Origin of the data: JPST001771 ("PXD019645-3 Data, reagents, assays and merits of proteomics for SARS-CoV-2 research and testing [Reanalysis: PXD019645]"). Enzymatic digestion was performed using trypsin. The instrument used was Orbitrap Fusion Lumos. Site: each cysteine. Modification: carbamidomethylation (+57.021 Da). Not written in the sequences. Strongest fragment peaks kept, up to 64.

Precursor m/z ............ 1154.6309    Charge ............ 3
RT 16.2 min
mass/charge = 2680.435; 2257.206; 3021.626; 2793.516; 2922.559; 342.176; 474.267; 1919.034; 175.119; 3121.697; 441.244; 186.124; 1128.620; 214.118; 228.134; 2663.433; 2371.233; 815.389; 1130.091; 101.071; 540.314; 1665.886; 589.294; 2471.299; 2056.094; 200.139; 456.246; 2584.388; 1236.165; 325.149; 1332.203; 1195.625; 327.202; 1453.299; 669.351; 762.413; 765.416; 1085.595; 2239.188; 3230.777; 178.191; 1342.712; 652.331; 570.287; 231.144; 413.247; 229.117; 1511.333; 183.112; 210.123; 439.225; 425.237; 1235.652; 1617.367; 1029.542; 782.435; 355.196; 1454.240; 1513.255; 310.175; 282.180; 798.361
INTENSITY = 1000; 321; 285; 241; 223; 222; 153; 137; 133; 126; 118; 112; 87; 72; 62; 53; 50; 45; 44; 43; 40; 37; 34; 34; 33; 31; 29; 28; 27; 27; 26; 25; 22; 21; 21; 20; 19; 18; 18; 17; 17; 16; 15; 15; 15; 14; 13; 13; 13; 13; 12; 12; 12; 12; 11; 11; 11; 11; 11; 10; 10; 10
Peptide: NVQVVELPIVDSLHPRPPYLPLAVPEDLADR (confidence 99%)
Chemical formula: C158H253N41O46 | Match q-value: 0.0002
What each peak is: {"immonium Q": 101.071, "y1": 175.119, "a2": 186.124, "VQ-CO internal": 200.139, "b2": 214.118, "VQ internal": 228.134, "VE internal": 229.117, "PLA internal": 282.180, "b3-NH3": 325.149, "VQV internal": 327.202, "b3": 342.176, "a4": 413.247, "PIVD internal": 425.237, "b4": 441.244, "QVVE internal": 456.246, "y4": 474.267, "b5": 540.314, "y5": 589.294, "b6-NH3": 652.331, "b6": 669.351, "b7-NH3": 765.416, "b7": 782.435, "y7-NH3": 798.361, "y7": 815.389, "y20^2+": 1128.620, "y11": 1195.625, "y22^2+": 1235.652, "y24-NH3^2+": 1332.203, "y27^2+": 1511.333, "y15": 1665.886, "y17": 1919.034, "y18": 2056.094, "y20-NH3": 2239.188, "y21": 2371.233, "y24-NH3": 2663.433, "y24": 2680.435, "y25": 2793.516, "y26": 2922.559, "y27": 3021.626, "y29-H2O": 3230.777}